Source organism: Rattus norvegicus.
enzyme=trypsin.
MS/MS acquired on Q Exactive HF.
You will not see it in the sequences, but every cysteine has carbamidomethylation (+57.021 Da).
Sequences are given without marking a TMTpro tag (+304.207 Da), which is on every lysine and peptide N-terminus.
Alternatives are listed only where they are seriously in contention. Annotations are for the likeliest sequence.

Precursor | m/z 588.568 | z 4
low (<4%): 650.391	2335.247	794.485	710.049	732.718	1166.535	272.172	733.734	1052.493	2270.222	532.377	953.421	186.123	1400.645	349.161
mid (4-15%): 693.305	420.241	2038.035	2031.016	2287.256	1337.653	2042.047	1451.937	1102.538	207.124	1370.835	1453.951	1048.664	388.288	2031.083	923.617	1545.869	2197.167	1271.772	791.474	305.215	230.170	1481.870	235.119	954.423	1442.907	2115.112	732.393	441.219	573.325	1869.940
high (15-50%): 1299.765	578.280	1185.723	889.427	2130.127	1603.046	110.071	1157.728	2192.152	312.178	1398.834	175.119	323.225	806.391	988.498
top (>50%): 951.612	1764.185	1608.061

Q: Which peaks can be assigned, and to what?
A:
- y1 +R, 175.119
- y2 +H, 312.178
- y3 +E, 441.219
- y4 +H, 578.280
- y5 +D, 693.305
- y6 +I, 806.391
- y7 +M(+15.99), 953.421
- y8 +V, 1052.493
- y9 +N, 1166.535
- y11 +PH, 1400.645
- b1 +D, 420.241
- b3 +VK, 951.612
- b4 +P, 1048.664
- b5 +H, 1185.723
- b6 +N, 1299.765
- b6^2, 650.391
- b7 +V, 1398.834
- b8 +M(+15.99), 1545.869
- y7-CH4SO, 889.427
- y8-CH4SO, 988.498
- y9-CH4SO, 1102.538
- b8-CH4SO, 1481.870
- a3, 923.617
- a5, 1157.728
- a6, 1271.772
- a7, 1370.835
- PH-CO internal, 207.124
- PH internal, 235.119
- PHN internal, 349.161
- VK internal, 532.377
- imm. H, 110.071
- cleaved tag, 305.215

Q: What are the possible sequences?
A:
1) DVKPHNVM(+15.99)IDHEHR (99%)

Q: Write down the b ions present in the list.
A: b1, b3, b4, b5, b6, b7 and b8.

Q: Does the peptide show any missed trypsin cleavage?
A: None.

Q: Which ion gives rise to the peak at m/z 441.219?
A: The m/z 441.219 peak is y3, meaning the last 3 residues (EHR), charge 1+.

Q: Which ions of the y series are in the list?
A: y1, y2, y3, y4, y5, y6, y7, y8, y9 and y11.